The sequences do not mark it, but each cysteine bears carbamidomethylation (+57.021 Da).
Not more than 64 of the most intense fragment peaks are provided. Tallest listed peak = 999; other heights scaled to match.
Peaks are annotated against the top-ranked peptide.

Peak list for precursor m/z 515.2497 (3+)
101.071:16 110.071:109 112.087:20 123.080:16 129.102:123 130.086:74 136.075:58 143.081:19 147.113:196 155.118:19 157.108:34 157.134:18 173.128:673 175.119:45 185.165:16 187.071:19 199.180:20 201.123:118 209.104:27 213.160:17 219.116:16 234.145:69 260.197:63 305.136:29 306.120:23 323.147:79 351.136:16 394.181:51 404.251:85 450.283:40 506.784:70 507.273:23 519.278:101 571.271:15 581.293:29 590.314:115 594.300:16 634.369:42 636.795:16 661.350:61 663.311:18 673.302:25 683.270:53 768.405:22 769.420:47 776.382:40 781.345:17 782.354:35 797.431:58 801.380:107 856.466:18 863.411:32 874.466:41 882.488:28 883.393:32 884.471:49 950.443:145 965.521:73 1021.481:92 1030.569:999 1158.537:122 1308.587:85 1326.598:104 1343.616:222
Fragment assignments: y1 at 147.113 | y2 at 260.197 | y4 at 404.251 | y5 at 519.278 | y6 at 590.314 | y7 at 661.350 | y8 at 776.382 | y9 at 863.411 | y10 at 950.443 | y11 at 1021.481 | y12 at 1158.537 | y13²⁺ at 636.795 | y14 at 1343.616 | b2 at 201.123 | b6 at 594.300 | b9 at 883.393 | y1-H2O at 129.102 | y1-NH3 at 130.086 | y14-NH3 at 1326.598 | a2 at 173.128 | internal AA at 143.081 | internal DA at 187.071 | internal HA at 209.104 | internal ANH at 323.147 | internal ANHA at 394.181 | immonium H at 110.071
Proposed peptides:
1. SLANHASSDAADGSIK, 0.99
Elemental formula: C62H102N20O26; Matched intensity: 54%; Bond coverage: 13 of 15; Protein match: Histone-lysine N-methyltransferase 2D-like (LOC104239556, A0A1U7XSC3); Location: 794-809; Observed mass: 1542.727 Da

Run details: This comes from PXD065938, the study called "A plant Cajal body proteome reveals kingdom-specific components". Origin (species): Nicotiana benthamiana. Conditions of this sample: material: leaf nuclear fractions and isolated Cajal bodies; extract: fluorescence-activated sorted nuclei and particles, crosslink reversed; method: label-free, Orbitrap Exploris 480, top20 HCD; pooled peak list. The digesting enzyme was trypsin. The software merged each recognised isotope cluster into one peak at charge 1.